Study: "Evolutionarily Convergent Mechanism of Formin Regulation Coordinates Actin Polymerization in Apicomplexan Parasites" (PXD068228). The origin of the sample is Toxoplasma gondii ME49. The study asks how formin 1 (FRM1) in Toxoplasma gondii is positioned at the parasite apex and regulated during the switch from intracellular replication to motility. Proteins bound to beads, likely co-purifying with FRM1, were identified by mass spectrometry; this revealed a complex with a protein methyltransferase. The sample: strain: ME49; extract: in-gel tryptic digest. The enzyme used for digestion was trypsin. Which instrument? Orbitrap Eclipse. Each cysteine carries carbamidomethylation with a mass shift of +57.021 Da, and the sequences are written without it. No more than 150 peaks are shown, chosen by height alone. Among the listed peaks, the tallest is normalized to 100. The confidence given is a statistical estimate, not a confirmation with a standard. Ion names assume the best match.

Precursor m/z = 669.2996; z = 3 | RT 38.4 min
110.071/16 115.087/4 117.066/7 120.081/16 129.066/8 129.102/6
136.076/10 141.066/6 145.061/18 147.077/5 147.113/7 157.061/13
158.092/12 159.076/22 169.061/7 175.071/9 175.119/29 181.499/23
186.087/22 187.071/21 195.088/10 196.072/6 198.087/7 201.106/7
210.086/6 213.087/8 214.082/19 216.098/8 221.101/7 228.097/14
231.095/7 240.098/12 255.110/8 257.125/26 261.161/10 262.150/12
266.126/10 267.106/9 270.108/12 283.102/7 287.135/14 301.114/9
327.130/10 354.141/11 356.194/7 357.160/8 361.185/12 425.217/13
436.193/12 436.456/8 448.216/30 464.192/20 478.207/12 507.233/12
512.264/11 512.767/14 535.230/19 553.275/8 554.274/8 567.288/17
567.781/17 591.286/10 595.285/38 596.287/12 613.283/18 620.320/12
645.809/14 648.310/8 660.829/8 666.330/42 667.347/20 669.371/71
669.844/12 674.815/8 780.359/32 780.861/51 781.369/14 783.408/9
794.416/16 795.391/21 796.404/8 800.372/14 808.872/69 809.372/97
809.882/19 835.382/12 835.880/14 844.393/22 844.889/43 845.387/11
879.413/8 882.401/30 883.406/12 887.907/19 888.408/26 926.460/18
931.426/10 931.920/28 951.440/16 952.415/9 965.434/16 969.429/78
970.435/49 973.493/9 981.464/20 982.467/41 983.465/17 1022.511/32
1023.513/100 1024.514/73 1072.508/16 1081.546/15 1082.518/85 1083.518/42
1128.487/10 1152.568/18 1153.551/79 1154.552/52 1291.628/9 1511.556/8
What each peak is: 175.119 y1 +R, 361.185 y3 +GE, 448.216 y4 +S, 595.285 y5 +F, 666.330 y6 +A, 882.401 y8 +SE, 969.429 y9 +S, 1082.518 y10 +L, 1153.551 y11 +A, 645.809 y12++ +H, 780.359 y15++ +PDG, 808.872 y16++ +G, 844.393 y17++ +A, 887.907 y18++ +S, 931.426 y19++ +S, 145.061 b2 +GS, 158.092 y1-NH3, 287.135 y2-NH3, 216.098 y4-NH3++, 648.310 y6-H2O, 952.415 y9-NH3, 835.382 y17-H2O++, 835.880 y17-NH3++, 214.082 b3-H2O, 301.114 b4-H2O, 117.066 a2, 266.126 int GHA, 270.108 int GPD, 327.130 int GPDG, 478.207 int PDGHA, 591.286 int PDGHAL, 110.071 immonium H, 120.081 immonium F, 596.287 y5 13C, 780.861 y15++ 13C, 781.369 y15++ 13C2, 809.372 y16++ 13C, 844.889 y17++ 13C, 845.387 y17++ 13C2, 883.406 y8 13C, 888.408 y18++ 13C, 970.435 y9 13C, 1083.518 y10 13C, 1154.552 y11 13C
Best candidate: GSSSAGPDGHALSSEAFSGER (very high)
Mods: none; Chemical formula: C81H124N26O34; Precursor error: -0.2 ppm; Intensity explained: 50%; Backbone bonds with an ion: 15 of 20; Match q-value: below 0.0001; Organism: Toxoplasma gondii
Likely also present: GEQPMQLQYSR, 2+, precursor 668.82. Ions: 187.071 b2, 262.150 y2, 425.217 y3, 553.275 y4, 794.416 y6, 1022.511 y8